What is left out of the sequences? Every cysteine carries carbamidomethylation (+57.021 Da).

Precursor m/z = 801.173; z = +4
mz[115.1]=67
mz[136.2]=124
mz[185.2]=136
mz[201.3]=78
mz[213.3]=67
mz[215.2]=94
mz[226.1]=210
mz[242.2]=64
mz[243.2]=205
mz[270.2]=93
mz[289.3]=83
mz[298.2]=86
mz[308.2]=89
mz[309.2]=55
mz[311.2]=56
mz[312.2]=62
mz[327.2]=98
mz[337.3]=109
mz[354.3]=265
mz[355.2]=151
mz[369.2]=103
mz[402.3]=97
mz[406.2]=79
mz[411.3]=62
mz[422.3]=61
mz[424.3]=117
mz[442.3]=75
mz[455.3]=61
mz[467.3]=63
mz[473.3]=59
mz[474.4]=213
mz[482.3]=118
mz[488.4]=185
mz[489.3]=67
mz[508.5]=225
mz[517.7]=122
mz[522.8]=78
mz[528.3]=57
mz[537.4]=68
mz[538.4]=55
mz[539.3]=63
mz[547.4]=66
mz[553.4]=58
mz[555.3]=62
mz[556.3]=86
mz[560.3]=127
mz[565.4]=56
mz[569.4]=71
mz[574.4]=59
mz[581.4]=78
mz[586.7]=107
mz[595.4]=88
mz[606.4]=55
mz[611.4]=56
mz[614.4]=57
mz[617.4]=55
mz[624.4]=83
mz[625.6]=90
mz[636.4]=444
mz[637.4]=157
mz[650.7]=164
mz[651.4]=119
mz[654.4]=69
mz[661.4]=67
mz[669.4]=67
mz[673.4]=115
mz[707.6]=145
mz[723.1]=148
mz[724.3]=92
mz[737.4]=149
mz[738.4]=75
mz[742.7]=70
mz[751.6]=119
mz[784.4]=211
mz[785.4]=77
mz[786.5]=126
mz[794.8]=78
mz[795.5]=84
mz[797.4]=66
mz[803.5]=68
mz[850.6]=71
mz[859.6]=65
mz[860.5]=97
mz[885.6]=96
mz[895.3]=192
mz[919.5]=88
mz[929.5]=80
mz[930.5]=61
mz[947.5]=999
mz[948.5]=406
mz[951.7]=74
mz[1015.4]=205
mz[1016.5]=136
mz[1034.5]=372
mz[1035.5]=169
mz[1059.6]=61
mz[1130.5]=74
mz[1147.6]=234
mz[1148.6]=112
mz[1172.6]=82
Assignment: GLHFTLDYPQQLAESGPSILSPLTPHINR
Estimated confidence: 50%
Not ruled out: GLHFTLDYPQQLAESGPSLLSPLTPHINR (50%)
These differ only by I and L, which have the same mass.
Matched peaks, assuming the first: y2 +NR = 289.3; y3 +I = 402.3; y4 +H = 539.3; y5 +P = 636.4; y6 +T = 737.4; y6^2+ = 369.2; y9 +SPL = 1034.5; y10 +L = 1147.6; y10^2+ = 574.4; y13^2+ +PSI = 723.1; y14^2+ +G = 751.6; y16^2+ +ES = 859.6; y17^2+ +A = 895.3; y18^2+ +L = 951.7; y19^2+ +Q = 1015.4; b3 +GLH = 308.2; b4 +F = 455.3; b5 +T = 556.3; b6 +L = 669.4; b7 +D = 784.4; b9^2+ +YP = 522.8; b10 +Q = 1172.6; b12^2+ +QL = 707.6; a5 = 528.3; b8^2+ or y8^2+ = 474.4; b8 or y8 = 947.5; imm(Y) = 136.2; y5 iso1 = 637.4; y6 iso1 = 738.4; b7 iso1 = 785.4; y9 iso1 = 1035.5; y10 iso1 = 1148.6

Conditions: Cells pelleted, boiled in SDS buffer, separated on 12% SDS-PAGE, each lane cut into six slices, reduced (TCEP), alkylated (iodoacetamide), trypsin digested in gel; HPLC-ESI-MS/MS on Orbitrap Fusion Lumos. Recorded for this sample: organism: Salmonella enterica serovar Typhimurium; material: cells; medium: M9CA medium with glucose. Proteins were subjected to digestion with trypsin. Acquisition instrument: Orbitrap Fusion Lumos. Fragment m/z values are accurate only to about 0.5.